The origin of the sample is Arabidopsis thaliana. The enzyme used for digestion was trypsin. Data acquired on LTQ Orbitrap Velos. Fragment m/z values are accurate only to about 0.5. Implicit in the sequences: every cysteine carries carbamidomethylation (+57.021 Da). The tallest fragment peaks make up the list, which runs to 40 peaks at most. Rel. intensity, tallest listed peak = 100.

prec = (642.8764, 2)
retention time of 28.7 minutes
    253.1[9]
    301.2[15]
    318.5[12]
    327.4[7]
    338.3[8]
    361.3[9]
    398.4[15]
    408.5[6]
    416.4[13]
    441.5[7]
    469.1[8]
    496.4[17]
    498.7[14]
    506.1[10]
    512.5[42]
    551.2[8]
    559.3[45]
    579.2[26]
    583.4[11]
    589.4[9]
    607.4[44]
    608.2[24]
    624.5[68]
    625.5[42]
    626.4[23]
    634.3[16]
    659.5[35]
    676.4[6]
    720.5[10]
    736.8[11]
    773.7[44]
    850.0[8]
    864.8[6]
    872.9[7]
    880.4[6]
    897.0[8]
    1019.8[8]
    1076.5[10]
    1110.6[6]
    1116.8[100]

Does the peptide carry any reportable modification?
Modifications to report: none.

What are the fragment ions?
773.7 is y6, 1019.8 is y8, 1116.8 is y9, 607.4 is y10^2, 512.5 is b5, 659.5 is b6, 1110.6 is b10, 634.3 is p-H2O^2

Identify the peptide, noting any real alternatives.
APPFVFPQILR (99%)

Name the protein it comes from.
Condensin-1 complex subunit CAP-D2 (CAP-D2, A0A1I9LM04), residues 2 to 12 (other genes whose proteins hold it: 5).

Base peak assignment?
For m/z 1116.8, the assignment is y9: the last 9 residues (PFVFPQILR), charge 1+.